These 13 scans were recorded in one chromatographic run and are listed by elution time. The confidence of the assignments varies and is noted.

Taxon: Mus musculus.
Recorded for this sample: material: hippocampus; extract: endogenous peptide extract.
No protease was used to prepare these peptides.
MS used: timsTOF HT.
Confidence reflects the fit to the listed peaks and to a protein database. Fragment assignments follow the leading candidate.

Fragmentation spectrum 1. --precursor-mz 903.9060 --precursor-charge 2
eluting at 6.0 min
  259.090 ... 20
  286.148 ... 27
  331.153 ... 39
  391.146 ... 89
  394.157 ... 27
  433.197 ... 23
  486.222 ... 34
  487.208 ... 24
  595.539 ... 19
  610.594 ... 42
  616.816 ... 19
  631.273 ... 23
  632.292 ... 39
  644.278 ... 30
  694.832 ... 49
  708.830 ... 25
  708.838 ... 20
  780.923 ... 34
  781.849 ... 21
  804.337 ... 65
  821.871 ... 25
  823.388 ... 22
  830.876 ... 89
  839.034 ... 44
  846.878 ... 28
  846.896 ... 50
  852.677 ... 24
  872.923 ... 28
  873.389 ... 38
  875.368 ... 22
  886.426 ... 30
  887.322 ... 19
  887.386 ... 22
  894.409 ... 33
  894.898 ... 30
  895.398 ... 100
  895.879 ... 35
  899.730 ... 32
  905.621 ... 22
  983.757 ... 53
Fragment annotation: 391.146 y3, 632.292 y5, 875.368 y7, 804.337 b7, 708.838 b12++, 259.090 y2-H2O, 486.222 y4-H2O, 487.208 y4-NH3, 394.157 b7-NH3++, 821.871 b14-NH3++, 894.898 precursor-H2O++, 895.398 precursor-NH3++
Candidates:
1) DSKENTEKNEQINEE | 0.85
Theoretical neutral mass: 1805.7915 Da | Residues the ladder does not order: D1-E7, N9-E10, Q11-I12, N13-E15

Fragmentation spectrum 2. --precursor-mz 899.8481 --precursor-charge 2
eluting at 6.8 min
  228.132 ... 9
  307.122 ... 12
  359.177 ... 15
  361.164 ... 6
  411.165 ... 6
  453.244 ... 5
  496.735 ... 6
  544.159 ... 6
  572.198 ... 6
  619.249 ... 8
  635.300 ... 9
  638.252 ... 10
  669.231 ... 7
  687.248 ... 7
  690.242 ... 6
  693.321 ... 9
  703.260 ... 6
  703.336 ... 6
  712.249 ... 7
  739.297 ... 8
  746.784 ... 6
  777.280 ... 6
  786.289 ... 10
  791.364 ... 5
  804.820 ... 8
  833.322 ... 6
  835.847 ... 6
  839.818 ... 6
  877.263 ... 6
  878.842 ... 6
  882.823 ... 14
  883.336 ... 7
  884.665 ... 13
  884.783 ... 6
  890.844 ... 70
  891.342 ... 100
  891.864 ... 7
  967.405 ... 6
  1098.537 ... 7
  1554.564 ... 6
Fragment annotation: 307.122 y3, 635.300 y6, 786.289 y14++, 228.132 b2, 359.177 b3, 746.784 b13++, 712.249 y13-NH3++, 1554.564 y14-NH3, 777.280 y14-H2O++, 572.198 b5-NH3, 890.844 precursor-H2O++, 891.342 precursor-NH3++
Candidates:
1) QVMDDDESDEKEANSS | 0.90
Theoretical neutral mass: 1797.6847 Da | Residues the ladder does not order: Q1-V2, D4-E10, K11-A13, N14-S16

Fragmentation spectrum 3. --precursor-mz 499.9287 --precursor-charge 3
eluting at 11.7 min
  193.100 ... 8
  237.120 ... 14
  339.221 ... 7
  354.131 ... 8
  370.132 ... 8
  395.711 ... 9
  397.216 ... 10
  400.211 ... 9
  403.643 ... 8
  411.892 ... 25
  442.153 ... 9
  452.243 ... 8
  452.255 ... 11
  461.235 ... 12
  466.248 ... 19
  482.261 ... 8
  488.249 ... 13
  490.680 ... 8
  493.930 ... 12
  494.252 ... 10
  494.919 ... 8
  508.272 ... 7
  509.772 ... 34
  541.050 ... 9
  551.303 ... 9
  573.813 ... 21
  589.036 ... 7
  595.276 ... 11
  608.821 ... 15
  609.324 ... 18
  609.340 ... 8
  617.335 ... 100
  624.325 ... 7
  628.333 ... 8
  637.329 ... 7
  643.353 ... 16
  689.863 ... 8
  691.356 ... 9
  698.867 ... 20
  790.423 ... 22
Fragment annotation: 643.353 y5, 790.423 y6, 395.711 y6++, 452.255 y7++, 509.772 y8++, 573.813 y9++, 617.335 y10++, 411.892 y10+++, 698.867 y11++, 466.248 y11+++, 595.276 b5, 608.821 y10-NH3++, 689.863 y11-H2O++, 493.930 precursor-H2O+++, 494.252 precursor-NH3+++, 609.324 y10-NH3++ M+1
Candidates:
1) TYSKDLFERKPN | 0.99
Theoretical neutral mass: 1496.7623 Da | Residues the ladder does not order: E8-N12

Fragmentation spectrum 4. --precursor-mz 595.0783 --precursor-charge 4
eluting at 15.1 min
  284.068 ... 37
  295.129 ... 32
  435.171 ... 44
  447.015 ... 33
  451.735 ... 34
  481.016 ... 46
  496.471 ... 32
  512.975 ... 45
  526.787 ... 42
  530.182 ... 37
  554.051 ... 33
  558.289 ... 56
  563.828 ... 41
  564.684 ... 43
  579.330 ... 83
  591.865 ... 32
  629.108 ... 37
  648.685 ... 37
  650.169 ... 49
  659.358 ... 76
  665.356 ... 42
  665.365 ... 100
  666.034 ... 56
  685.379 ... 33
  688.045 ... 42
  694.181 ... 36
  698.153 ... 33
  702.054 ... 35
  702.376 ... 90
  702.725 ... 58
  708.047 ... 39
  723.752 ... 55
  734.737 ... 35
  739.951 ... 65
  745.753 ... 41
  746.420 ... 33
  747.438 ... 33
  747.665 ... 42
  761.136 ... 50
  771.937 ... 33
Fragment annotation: 739.951 y13++, 579.330 y15+++, 665.365 y17+++, 708.047 y18+++, 745.753 y19+++
Candidates:
1) AALQEEEQASKQINPKRPRAL | 0.90
Theoretical neutral mass: 2376.2874 Da | Residues the ladder does not order: E7-Q8, A9-L21

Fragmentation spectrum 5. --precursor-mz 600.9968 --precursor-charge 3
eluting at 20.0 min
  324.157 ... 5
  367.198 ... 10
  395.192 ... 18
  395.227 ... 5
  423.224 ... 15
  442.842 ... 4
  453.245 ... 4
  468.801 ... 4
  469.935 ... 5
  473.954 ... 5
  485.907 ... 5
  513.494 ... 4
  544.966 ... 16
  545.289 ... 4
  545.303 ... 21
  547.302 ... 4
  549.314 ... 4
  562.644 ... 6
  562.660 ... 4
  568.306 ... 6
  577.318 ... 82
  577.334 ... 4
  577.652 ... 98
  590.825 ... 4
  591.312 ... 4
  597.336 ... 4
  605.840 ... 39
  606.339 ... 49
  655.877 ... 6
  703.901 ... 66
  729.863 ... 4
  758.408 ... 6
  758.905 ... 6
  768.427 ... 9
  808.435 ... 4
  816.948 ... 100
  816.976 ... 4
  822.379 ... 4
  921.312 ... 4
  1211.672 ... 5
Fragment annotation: 453.245 y4, 605.840 y12++, 703.901 y14++, 768.427 y15++, 816.948 y16++, 544.966 y16+++, 577.318 y17+++, 395.192 b4, 591.312 b6, 590.825 b12++, 597.336 y12-NH3++, 808.435 y16-NH3++, 367.198 a4, 324.157 internal PPE, 423.224 internal PEPV, 545.303 y16+++ M+1, 577.652 y17+++ M+1, 606.339 y12++ M+1
Candidates:
1) APPEPVPPPRAAPAPTHV | 0.90
Theoretical neutral mass: 1799.9683 Da | Residues the ladder does not order: P5-V6, P7-A12, P13-A14, P15-V18

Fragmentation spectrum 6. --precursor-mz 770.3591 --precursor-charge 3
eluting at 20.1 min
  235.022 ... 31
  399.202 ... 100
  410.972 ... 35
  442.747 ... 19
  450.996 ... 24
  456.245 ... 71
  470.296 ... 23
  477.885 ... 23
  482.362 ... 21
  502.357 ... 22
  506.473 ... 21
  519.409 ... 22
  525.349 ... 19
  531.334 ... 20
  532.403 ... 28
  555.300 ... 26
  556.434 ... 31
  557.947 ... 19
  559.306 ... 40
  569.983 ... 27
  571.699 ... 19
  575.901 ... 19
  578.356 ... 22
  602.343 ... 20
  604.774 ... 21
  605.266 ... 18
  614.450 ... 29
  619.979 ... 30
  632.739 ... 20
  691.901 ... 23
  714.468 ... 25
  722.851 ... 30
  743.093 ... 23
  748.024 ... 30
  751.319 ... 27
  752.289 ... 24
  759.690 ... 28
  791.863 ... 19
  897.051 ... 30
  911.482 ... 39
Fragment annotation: 399.202 y3, 911.482 b8, 456.245 b8++, 791.863 b14++
Candidates:
1) RTAQAFVHPSDQDEGRDPPW | 0.60

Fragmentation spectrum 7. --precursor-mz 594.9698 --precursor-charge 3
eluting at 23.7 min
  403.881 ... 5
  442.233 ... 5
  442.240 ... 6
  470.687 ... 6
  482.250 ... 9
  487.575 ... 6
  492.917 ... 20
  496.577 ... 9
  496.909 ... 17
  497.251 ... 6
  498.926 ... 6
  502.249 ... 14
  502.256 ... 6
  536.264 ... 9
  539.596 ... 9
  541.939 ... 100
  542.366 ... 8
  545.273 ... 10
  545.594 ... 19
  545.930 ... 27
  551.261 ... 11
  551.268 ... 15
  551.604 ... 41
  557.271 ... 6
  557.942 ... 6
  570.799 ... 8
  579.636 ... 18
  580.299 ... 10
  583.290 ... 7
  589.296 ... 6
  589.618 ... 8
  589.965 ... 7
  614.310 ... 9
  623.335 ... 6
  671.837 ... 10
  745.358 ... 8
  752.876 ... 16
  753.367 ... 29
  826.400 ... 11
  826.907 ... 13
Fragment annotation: 442.233 y3, 826.400 b7, 570.799 b9++, 614.310 b10++, 752.876 b12++, 589.296 precursor-NH3+++
Candidates:
1) PREDRATWKSNYFL | 0.90
Theoretical neutral mass: 1781.8849 Da | Residues the ladder does not order: P1-T7, W8-K9, F13-L14

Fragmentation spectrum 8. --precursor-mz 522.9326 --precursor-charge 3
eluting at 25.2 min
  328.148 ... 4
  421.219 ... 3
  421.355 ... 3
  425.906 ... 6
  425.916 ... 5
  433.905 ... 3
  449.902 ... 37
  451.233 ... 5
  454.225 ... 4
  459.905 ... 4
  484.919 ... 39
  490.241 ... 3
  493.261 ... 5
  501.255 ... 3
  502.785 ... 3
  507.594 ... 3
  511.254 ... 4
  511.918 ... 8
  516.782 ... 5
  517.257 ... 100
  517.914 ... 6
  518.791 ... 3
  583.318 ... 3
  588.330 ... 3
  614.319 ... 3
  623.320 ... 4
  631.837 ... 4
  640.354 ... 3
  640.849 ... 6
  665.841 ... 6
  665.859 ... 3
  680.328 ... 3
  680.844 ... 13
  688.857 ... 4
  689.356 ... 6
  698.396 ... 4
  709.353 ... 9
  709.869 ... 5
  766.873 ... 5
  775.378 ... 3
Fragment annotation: 640.354 y10++, 516.782 b7++, 493.261 y8-H2O++, 631.837 y10-NH3++, 688.857 y11-NH3++, 665.841 b10-NH3++, 709.353 b11-NH3++, 517.257 precursor-NH3+++, 689.356 y11-NH3++ M+1
Candidates:
1) (+42.01)-MNYLRRRLSDSN | 0.60

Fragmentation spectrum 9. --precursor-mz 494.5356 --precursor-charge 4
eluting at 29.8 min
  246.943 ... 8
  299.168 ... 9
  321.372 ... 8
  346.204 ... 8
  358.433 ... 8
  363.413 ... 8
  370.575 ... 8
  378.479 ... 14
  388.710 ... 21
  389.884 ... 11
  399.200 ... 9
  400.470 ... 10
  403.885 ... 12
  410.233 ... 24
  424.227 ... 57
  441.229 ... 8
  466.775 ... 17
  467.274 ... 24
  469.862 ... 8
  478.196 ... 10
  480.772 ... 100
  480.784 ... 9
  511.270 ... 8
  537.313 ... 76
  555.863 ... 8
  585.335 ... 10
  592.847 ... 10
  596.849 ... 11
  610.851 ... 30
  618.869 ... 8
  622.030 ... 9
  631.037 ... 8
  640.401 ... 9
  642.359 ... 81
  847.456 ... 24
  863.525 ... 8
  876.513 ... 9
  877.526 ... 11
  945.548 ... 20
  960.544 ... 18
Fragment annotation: 585.335 y5, 642.359 y6, 388.710 b7++, 847.456 b8, 424.227 b8++, 960.544 b9, 480.772 b9++, 537.313 b10++, 610.851 b11++, 399.200 internal GQVN
Candidates:
1) IRHNPTGAILFLGQVNKP | 0.90
Theoretical neutral mass: 1974.1163 Da | Residues the ladder does not order: I1-G7, Q14-P18

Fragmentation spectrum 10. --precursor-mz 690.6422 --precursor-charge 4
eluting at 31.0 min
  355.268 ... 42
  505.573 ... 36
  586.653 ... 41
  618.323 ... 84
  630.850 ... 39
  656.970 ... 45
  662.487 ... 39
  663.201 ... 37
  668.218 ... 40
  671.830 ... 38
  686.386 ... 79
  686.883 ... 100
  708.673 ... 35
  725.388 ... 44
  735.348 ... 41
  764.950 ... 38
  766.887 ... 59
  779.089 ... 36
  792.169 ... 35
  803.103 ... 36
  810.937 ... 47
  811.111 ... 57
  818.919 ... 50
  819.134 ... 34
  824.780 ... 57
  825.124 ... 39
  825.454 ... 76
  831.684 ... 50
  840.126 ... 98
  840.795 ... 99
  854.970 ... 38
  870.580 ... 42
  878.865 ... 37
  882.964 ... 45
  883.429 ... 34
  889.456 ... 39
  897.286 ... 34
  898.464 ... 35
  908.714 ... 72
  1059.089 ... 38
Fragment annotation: 618.323 y5, 818.919 y13++, 882.964 y14++, 840.126 y21+++, 355.268 b3, 824.780 b21+++, 686.386 precursor-NH3++++
Candidates:
1) KLLAITELLQQKQNQYTKTNDIR | 0.90
Theoretical neutral mass: 2758.5341 Da | Residues the ladder does not order: K1-L2, A4-L9, Q11-K18, T19-D21, I22-R23

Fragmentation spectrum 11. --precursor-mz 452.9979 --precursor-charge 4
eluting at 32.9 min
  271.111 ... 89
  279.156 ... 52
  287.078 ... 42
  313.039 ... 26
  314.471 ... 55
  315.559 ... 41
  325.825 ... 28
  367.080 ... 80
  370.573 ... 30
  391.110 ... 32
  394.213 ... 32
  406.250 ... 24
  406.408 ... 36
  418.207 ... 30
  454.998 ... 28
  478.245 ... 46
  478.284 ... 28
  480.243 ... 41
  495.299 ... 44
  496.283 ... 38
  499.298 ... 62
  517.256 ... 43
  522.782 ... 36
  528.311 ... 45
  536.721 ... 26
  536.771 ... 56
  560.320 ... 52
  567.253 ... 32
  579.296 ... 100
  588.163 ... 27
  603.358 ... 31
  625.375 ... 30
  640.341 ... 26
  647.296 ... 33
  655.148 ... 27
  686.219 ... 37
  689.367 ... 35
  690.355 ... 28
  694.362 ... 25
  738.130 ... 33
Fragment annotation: 406.250 y3, 560.320 y10++, 690.355 b5, 394.213 b6++, 536.771 b9++
Candidates:
1) (+42.01)-TRDFKPGDLIFAKMK | 0.45

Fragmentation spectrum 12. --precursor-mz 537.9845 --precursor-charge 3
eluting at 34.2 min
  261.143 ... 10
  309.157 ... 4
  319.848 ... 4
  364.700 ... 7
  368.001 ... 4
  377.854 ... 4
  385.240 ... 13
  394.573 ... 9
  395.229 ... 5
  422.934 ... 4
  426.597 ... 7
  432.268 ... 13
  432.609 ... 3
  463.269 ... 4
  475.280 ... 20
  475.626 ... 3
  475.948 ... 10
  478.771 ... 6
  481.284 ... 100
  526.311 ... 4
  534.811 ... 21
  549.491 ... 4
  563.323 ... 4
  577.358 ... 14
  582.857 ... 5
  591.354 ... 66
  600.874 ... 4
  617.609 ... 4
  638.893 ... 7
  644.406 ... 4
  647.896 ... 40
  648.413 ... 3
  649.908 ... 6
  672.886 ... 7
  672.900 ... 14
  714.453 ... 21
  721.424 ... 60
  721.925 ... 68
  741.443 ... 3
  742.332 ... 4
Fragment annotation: 261.143 y2, 714.453 y6, 600.874 y11++, 672.900 y13++, 721.424 y14++, 481.284 y14+++, 563.323 b12++, 721.925 y14++ M+1
Candidates:
1) GLPGSGKSTLARLILE | 0.90
Theoretical neutral mass: 1610.9356 Da | Residues the ladder does not order: G1-L2, G4-S5, G6-L10, A11-R12, L15-E16

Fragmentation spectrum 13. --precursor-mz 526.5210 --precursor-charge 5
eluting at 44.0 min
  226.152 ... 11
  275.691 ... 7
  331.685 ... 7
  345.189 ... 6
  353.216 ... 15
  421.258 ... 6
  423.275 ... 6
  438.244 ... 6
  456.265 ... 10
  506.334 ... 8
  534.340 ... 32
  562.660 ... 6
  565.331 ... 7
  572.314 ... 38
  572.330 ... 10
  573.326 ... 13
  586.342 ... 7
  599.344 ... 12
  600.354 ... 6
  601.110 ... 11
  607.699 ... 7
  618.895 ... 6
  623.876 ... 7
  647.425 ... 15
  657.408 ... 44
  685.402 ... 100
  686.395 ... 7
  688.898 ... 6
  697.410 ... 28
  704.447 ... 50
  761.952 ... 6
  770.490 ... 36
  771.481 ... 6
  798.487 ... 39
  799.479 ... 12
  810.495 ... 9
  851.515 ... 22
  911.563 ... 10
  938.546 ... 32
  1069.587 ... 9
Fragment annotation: 421.258 y3, 534.340 y4, 647.425 y5, 704.447 y6, 851.515 y7, 938.546 y8, 1069.587 y9, 599.344 y10++, 697.410 y12++, 688.898 y12-NH3++, 345.189 internal TRS, 456.265 internal PVKM
Candidates:
1) VIVTRSGAILPKPVKMSFGLLRVF | 0.90
Theoretical neutral mass: 2627.5713 Da | Residues the ladder does not order: V1-K12, P13-V14, R22-F24